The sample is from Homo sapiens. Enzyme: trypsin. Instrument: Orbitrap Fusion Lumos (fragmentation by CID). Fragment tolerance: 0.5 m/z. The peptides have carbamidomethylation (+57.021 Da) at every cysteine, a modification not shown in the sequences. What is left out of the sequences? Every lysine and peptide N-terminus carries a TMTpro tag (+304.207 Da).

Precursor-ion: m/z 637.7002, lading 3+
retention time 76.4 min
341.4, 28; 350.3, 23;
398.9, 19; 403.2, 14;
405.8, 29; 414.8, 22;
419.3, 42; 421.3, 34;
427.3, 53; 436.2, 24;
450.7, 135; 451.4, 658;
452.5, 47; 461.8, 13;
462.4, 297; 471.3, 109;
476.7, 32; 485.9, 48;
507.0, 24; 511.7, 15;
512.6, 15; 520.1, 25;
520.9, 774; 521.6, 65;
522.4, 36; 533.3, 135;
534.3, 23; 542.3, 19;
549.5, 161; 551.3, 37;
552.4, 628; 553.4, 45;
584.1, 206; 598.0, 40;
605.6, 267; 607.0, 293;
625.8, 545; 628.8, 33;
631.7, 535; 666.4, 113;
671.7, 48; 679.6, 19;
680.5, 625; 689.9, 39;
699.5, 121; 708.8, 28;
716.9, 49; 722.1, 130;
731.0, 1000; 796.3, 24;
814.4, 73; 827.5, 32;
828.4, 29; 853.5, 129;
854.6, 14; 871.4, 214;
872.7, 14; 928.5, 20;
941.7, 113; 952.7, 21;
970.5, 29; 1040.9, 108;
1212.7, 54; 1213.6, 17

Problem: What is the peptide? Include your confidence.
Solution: NNPPTLVGDFTK
Certainty: 0.99

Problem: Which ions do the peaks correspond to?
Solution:
ion	m/z
y_3 2+	350.3
b_1	419.3
y_5 2+	436.2
y_1	451.4
y_1 isotope	452.5
b_6-H2O 2+	462.4
b_6 2+	471.3
y_6 2+	485.9
b_7 2+	520.9
b_2	533.3
b_8 2+	549.5
y_2	552.4
y_2 isotope	553.4
y_8-H2O 2+	584.1
b_9-H2O 2+	598.0
b_9 2+	607.0
precursor-H2O 3+	631.7
b_10 2+	680.5
y_10 2+	689.9
y_3	699.5
b_11-H2O 2+	722.1
b_11 2+	731.0
y_4	814.4
y_5-H2O	853.5
y_5-H2O isotope	854.6
y_5	871.4
b_6	941.7
y_6	970.5
b_7	1040.9
b_9	1212.7
b_9 isotope	1213.6

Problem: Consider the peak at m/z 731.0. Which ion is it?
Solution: The identity of the m/z 731.0 peak is b_11 2+: the first 11 residues (NNPPTLVGDFT), charge 2+.

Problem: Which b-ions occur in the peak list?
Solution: b1, b2, b6, b7, b8, b9, b10 and b11.

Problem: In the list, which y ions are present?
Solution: y1, y2, y3, y4, y5, y6 and y10.